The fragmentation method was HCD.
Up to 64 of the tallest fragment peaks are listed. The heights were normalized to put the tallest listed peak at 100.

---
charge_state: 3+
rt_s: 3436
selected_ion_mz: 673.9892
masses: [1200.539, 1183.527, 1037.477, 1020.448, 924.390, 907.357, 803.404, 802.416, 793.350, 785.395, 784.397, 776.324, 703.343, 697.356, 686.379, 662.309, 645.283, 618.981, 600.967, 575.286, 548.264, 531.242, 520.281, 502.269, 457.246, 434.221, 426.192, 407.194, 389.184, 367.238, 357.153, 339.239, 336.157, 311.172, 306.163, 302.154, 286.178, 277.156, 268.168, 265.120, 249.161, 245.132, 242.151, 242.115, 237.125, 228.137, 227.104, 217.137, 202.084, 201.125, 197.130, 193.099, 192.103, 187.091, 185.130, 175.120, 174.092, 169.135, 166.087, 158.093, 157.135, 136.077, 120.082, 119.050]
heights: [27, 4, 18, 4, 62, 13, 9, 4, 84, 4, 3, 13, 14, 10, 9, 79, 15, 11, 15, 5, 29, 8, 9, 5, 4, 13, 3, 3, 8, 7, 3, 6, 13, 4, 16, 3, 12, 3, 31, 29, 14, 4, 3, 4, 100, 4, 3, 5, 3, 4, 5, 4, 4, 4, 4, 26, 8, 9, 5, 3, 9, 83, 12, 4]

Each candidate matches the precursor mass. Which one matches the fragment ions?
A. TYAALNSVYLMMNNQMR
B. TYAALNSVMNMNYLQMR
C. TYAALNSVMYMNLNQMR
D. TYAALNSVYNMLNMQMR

A

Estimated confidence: 99%
Annotation:
ion	m/z
Y immonium	136.077
internal AL-CO	157.135
y1-NH3	158.093
y1	175.120
internal AL	185.130
internal NS	202.084
internal LM-CO	217.137
internal LN	228.137
a2	237.125
internal LM	245.132
internal YL-CO	249.161
b2	265.120
internal YL	277.156
y2	306.163
b3	336.157
internal NNQ	357.153
b4-H2O	389.184
b4	407.194
y3	434.221
b5-H2O	502.269
b5	520.281
y4-NH3	531.242
y4	548.264
y5-NH3	645.283
y5	662.309
b7-H2O	703.343
y6-NH3	776.324
y6	793.350
b8-H2O	802.416
b8-NH3	803.404
y7-NH3	907.357
y7	924.390
y8-NH3	1020.448
y8	1037.477
y9	1200.539